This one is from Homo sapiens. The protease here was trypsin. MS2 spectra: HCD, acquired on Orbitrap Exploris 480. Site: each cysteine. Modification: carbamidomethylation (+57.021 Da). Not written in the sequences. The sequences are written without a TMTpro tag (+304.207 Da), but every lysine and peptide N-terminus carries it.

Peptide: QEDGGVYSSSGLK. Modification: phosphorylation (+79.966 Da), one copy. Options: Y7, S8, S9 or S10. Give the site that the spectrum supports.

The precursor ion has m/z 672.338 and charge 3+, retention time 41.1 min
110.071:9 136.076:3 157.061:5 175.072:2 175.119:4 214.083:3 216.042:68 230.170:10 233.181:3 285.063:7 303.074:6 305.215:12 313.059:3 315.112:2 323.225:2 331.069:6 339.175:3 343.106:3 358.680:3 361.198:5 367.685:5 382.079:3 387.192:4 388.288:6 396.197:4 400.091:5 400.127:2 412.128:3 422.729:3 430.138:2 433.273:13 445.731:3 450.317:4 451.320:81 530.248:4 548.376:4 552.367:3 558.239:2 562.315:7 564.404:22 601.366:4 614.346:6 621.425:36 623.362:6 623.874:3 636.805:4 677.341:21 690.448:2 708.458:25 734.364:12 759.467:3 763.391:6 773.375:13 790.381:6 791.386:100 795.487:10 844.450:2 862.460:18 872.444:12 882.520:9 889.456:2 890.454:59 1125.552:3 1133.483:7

Looking at y6 at 882.520 and b7 at 1133.483, the match is with Y7, not with S8. Agreement with y5 at 795.487, y6 at 882.520 and b7 at 1133.483 is found for Y7 but not for S9. The observation of y4 at 708.458, y5 at 795.487 and y6 at 882.520 is consistent with Y7 and inconsistent with S10. The modification is on Y7: QEDGGVY(+79.97)SSSGLK.

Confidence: 95%
Marked peaks:
Imm-Y: 136.076
internal SS-H2O: 157.061
internal SS: 175.072
Imm-Y(ph): 216.042
internal Y(+79.97)S-CO: 303.074
tag ion: 305.215
internal Y(+79.97)S-H2O: 313.059
internal VY(+79.97)-CO: 315.112
internal Y(+79.97)S: 331.069
internal VY(+79.97): 343.106
internal GVY(+79.97): 400.127
internal VY(+79.97)S-H2O: 412.128
internal VY(+79.97)S: 430.138
b1: 433.273
y1: 451.320
b2: 562.315
y2: 564.404
y3: 621.425
b3: 677.341
y4-H2O: 690.448
y4: 708.458
b4: 734.364
a5: 763.391
b5-H2O: 773.375
b5: 791.386
y5: 795.487
a6: 862.460
b6-H2O: 872.444
y6: 882.520
b6: 890.454
y7: 1125.552
b7: 1133.483